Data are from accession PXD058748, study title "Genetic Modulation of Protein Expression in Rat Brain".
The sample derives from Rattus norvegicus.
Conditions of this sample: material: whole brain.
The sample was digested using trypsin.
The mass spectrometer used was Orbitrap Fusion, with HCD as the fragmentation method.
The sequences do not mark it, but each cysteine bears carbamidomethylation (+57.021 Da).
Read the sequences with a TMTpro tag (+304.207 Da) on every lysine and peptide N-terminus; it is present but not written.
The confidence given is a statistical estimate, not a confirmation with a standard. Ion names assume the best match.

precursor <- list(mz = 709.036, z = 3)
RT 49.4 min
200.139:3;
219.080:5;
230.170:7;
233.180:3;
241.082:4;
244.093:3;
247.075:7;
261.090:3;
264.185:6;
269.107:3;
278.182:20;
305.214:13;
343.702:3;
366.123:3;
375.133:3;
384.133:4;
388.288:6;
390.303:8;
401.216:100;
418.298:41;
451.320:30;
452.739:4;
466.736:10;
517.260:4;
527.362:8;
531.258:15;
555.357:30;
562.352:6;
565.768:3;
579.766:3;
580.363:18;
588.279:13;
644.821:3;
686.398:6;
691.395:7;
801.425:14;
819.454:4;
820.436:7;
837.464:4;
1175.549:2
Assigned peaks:
- y1 +K, 451.320
- y2 +E, 580.363
- y4 +QE, 837.464
- b1 +L, 418.298
- b2 +H, 555.357
- b2^2+, 278.182
- b3 +M, 686.398
- b3^2+, 343.702
- b4 +D, 801.425
- b4^2+, 401.216
- b5^2+ +M, 466.736
- b6^2+ +E, 531.258
- b7 +N, 1175.549
- b7^2+, 588.279
- b8^2+ +L, 644.821
- y2-H2O, 562.352
- y3-H2O, 691.395
- y4-H2O, 819.454
- y4-NH3, 820.436
- b7-NH3^2+, 579.766
- a1, 390.303
- a2, 527.362
- MD-CO internal, 219.080
- EN internal, 244.093
- MD internal, 247.075
- ME internal, 261.090
- HM internal, 269.107
- MEN internal, 375.133
- HMD internal, 384.133
- intact tag, 305.214
Likeliest peptide: LHMDMENLQEEK (99%)
Modified residues: only the fixed ones
Formula: C78[13C]14H151N19[15N]4O29S2
Calculated monoisotopic mass: 2124.0841 Da
Share of listed intensity explained: 90%
Protein match: Sarcolemmal membrane-associated protein (Slmap, P0C219)
Protein positions: 583-594
Organism: Rattus norvegicus
Precursor neutral mass: 2124.086 Da
Stretches of unproven order: Q9-E10